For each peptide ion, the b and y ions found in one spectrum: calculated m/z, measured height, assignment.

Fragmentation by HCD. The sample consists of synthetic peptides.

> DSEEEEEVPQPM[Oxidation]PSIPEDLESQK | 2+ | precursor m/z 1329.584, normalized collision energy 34
604.330[100] [y5]
719.357[41] [y6]
848.400[37] [y7]
275.171[24] [y2]
147.113[23] [y1]
332.109[12] [b3]

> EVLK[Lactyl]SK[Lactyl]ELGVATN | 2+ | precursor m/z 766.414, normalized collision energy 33
133.061[100] [y1]
234.108[97] [y2]
229.118[35] [b2]
305.146[28] [y3]
958.509[26] [b7]
1128.615[26] [b9]
542.318[20] [b4]
342.202[11] [b3]
829.467[9] [b6]
629.350[8] [b5]
1071.593[7] [b8]
479.758[4] [b7^2]
1227.683[3] [b10]
564.811[3] [b9^2]
461.235[3] [y5]
452.243[3] [y8^2]
404.214[2] [y4]

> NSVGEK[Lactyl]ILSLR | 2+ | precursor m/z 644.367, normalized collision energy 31
987.583[100] [y8]
375.235[47] [y3]
175.119[39] [y1]
202.082[34] [b2]
488.319[34] [y4]
401.263[21] [y6^2]
301.151[19] [b3]
801.519[18] [y6]
601.403[17] [y5]
1086.652[15] [y9]
800.415[5] [b7]
288.203[5] [y2]
543.830[4] [y9^2]
930.562[3] [y7]
1173.684[3] [y10]
494.295[1] [y8^2]
687.331[1] [b6]
487.215[1] [b5]
557.311[1] [b10^2]

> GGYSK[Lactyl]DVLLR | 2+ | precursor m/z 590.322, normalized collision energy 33
902.531[100] [y7]
615.382[74] [y5]
175.119[72] [y1]
815.499[49] [y6]
288.203[38] [y2]
500.355[31] [y4]
401.287[23] [y3]
278.114[10] [b3]
451.769[6] [y7^2]
408.253[6] [y6^2]
1065.594[5] [y8]
365.146[5] [b4]
533.301[2] [y8^2]
115.050[2] [b2]
680.289[2] [b6]
565.262[1] [b5]
779.357[1] [b7]

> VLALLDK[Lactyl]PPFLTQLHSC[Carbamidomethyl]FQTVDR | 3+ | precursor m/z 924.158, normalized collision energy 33
284.197[100] [b3]
213.160[66] [b2]
175.119[39] [y1]
397.281[26] [b4]
765.389[6] [y6]
490.262[6] [y4]
625.392[6] [b6]
290.146[5] [y2]
510.365[4] [b5]
618.321[4] [y5]
389.214[3] [y3]
825.508[3] [b7]

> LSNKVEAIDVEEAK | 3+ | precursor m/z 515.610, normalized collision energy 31
288.155[100] [y5^2]
218.150[45] [y2]
147.113[35] [y1]
690.330[34] [y6]
402.211[29] [y7^2]
476.235[21] [y4]
201.123[19] [b2]
716.370[17] [y13^2]
742.409[16] [b7]
575.304[11] [y5]
1003.494[10] [y9]
1102.563[7] [y10]
803.415[6] [y7]
347.193[5] [y3]
874.452[3] [y8]
615.832[3] [y11^2]
970.520[3] [b9]
671.372[3] [b6]
336.190[2] [b6^2]
371.708[2] [b7^2]
672.854[2] [y12^2]
315.166[2] [b3]
443.261[2] [b4]
437.729[1] [y8^2]
542.330[1] [b5]
1230.658[1] [y11]
599.819[1] [b11^2]
485.764[1] [b9^2]

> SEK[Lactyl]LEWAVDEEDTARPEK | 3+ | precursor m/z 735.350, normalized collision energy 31
894.426[100] [y15^2]
417.198[81] [b3]
147.113[75] [y1]
945.464[63] [y8]
217.082[58] [b2]
1189.533[50] [y10]
373.208[49] [y3]
838.370[49] [b14^2]
773.363[39] [y13^2]
994.484[31] [y16^2]
187.108[26] [y3^2]
1074.506[25] [y9]
1359.639[25] [y12]
837.884[24] [y14^2]
595.270[24] [y10^2]
644.804[22] [y11^2]
701.394[18] [y6]
630.293[13] [b10^2]
473.235[12] [y8^2]
530.282[12] [b4]
1288.602[12] [y11]
276.155[11] [y2]
680.323[9] [y12^2]
816.421[7] [y7]
752.328[7] [b12^2]
1674.761[7] [y14]
508.258[7] [b8^2]
265.158[3] [y4^2]
600.346[2] [y5]

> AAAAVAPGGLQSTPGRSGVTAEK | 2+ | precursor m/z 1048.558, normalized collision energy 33
1430.760[100] [y14]
715.884[32] [y14^2]
285.156[20] [b4]
147.113[13] [y1]
1102.585[10] [y11]
609.336[7] [b8]
666.357[6] [b9]
384.224[6] [b5]
847.463[6] [y8]
1811.961[5] [y19]
1544.803[5] [y16]
552.314[4] [b7]
214.119[4] [b3]
1013.040[4] [y22^2]
775.408[4] [b18^2]
595.312[3] [y12^2]

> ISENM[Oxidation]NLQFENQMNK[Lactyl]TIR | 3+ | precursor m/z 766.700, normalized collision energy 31
175.119[100] [y1]
834.450[57] [y6]
389.251[52] [y3]
703.410[48] [y5]
288.203[45] [y2]
201.123[44] [b2]
705.287[41] [b6]
962.509[22] [y7]
1205.594[19] [y9]
589.367[18] [y4]
1076.552[15] [y8]
818.371[13] [b7]
591.244[11] [b5]
444.209[9] [b4]
603.301[7] [y9^2]
797.406[6] [y12^2]
1352.663[5] [y10]
1093.498[4] [b9]
352.208[4] [y5^2]
295.187[3] [y4^2]
1062.490[2] [b17^2]

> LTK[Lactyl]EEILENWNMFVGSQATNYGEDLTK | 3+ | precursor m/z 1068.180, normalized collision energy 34
1383.639[100] [y13]
147.113[75] [y1]
1040.490[73] [y9]
1111.527[60] [y10]
1394.642[44] [y24^2]
825.399[42] [y7]
1482.707[41] [y14]
662.336[38] [y6]
786.424[38] [b6]
673.340[33] [b5]
939.442[32] [y8]
1028.551[30] [b8]
476.271[27] [y4]

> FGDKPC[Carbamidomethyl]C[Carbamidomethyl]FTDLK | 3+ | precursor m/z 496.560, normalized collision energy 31
670.802[100] [y11^2]
260.197[98] [y2]
147.113[92] [y1]
1040.454[59] [y8]
520.731[40] [y8^2]
448.219[40] [b4]
476.271[27] [y4]
375.224[21] [y3]
642.292[18] [y10^2]
865.333[16] [b7]
205.097[14] [b2]
584.778[12] [y9^2]
943.401[12] [y7]
783.371[6] [y6]
320.124[4] [b3]
557.228[2] [b9^2]
1168.549[1] [y9]
623.340[1] [y5]
312.174[1] [y5^2]
545.272[1] [b5]

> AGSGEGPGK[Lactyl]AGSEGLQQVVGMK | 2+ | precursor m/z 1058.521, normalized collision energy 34
1303.667[100] [y13]
1232.630[99] [y12]
335.175[66] [y3]
434.243[57] [y4]
959.534[41] [y9]
829.433[32] [y16^2]
813.374[31] [b9]
147.113[28] [y1]
533.312[26] [y5]
661.370[26] [y6]
1175.609[17] [y11]
1088.577[17] [y10]
1327.612[17] [b15]
278.153[17] [y2]
1714.879[15] [y17]
789.429[14] [y7]
129.066[9] [b2]